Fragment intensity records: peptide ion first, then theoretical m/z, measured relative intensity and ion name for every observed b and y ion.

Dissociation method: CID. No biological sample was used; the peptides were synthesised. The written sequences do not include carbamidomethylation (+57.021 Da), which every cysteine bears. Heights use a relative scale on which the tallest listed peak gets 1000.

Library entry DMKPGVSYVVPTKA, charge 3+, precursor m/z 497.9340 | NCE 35
208.63 <4> [y4^2] 236.61 <10> [b4^2] 307.70 <30> [y6^2] 314.66 <24> [b6^2] 375.17 <142> [b3] 416.25 <1000> [y4] 432.74 <61> [y8^2] 439.71 <187> [b8^2]
482.28 <48> [y9^2] 510.79 <11> [y10^2] 515.32 <537> [y5] 538.78 <423> [b10^2] 559.32 <59> [y11^2] 587.30 <90> [b11^2] 614.39 <230> [y6] 623.36 <143> [y12^2]
628.31 <111> [b6] 637.83 <54> [b12^2] 688.88 <39> [y13^2] 701.87 <630> [b13^2] 715.34 <91> [b7] 777.45 <92> [y7] 864.48 <15> [y8] 878.41 <164> [b8]
963.55 <1> [y9] 977.48 <135> [b9] 1020.57 <1> [y10] 1076.54 <29> [b10] 1173.60 <1> [b11] 1274.64 <1> [b12]

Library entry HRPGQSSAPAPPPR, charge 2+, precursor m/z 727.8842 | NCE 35
272.17 <10> [y2] 294.17 <135> [b2] 353.21 <9> [y7^2] 369.22 <12> [y3] 375.69 <3> [b7^2] 391.22 <3> [b3] 411.20 <11> [b8^2] 448.24 <10> [b4]
459.73 <28> [b9^2] 466.28 <145> [y4] 495.25 <18> [b10^2] 537.31 <14> [y5] 543.78 <52> [b11^2] 576.30 <15> [b5] 581.30 <23> [y12^2] 592.30 <36> [b12^2]
634.37 <71> [y6] 640.83 <26> [b13^2] 659.35 <65> [y13^2] 663.33 <20> [b6] 705.40 <71> [y7] 750.36 <6> [b7] 792.44 <38> [y8] 821.40 <63> [b8]
879.47 <23> [y9] 918.45 <9> [b9] 989.49 <330> [b10] 1007.53 <13> [y10] 1064.55 <21> [y11] 1086.54 <31> [b11] 1161.60 <1000> [y12] 1183.60 <6> [b12]
1280.65 <29> [b13]

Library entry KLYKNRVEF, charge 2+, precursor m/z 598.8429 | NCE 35
242.19 <139> [b2] 267.18 <9> [b4^2] 295.13 <15> [y2] 324.20 <5> [b5^2] 394.20 <16> [y3] 402.25 <65> [b6^2] 405.25 <150> [b3] 451.78 <219> [b7^2]
478.25 <206> [y7^2] 516.30 <1000> [b8^2] 533.34 <185> [b4] 534.80 <856> [y8^2] 550.30 <121> [y4] 647.39 <18> [b5] 664.34 <457> [y5] 792.44 <442> [y6]
803.49 <25> [b6] 902.56 <85> [b7] 955.50 <990> [y7] 1031.60 <13> [b8] 1068.58 <385> [y8]

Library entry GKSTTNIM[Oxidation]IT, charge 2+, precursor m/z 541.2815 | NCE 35
186.12 <71> [b2] 233.15 <220> [y2] 238.13 <2> [b5^2] 273.16 <9> [b3] 374.20 <67> [b4] 380.18 <251> [y3] 425.21 <166> [b8^2] 475.25 <105> [b5]
481.75 <1000> [b9^2] 493.27 <123> [y4] 512.77 <93> [y9^2] 589.29 <121> [b6] 607.31 <64> [y5] 702.38 <269> [b7] 708.36 <51> [y6] 809.41 <18> [y7]
849.41 <477> [b8] 896.44 <83> [y8] 962.50 <215> [b9]